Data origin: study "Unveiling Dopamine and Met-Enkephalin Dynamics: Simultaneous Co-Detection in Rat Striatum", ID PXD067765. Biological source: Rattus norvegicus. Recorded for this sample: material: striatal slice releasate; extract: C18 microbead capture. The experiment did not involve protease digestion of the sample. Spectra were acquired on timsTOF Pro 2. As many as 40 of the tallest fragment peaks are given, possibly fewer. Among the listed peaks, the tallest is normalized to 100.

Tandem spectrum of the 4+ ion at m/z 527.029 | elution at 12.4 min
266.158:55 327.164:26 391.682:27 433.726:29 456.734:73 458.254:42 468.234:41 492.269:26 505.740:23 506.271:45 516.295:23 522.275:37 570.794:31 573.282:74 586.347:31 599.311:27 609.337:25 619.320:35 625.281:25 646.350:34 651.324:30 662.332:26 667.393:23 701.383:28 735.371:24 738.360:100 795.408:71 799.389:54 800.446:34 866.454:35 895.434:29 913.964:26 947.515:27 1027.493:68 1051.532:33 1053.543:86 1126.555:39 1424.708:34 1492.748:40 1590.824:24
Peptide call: IHHKPGGGQVEVKSEKLDF - near certain, 99%
Theoretical neutral mass: 2104.1065 Da | Matched intensity: 39%
Annotated peaks: 433.726 y7^2, 456.734 b9^2, 458.254 internal SEKL, 506.271 b10^2, 516.295 b4, 522.275 y4, 570.794 b11^2, 651.324 y5, 738.360 y6, 795.408 y15^2, 866.454 y7, 895.434 b9-17, 947.515 y8-18, 1492.748 y14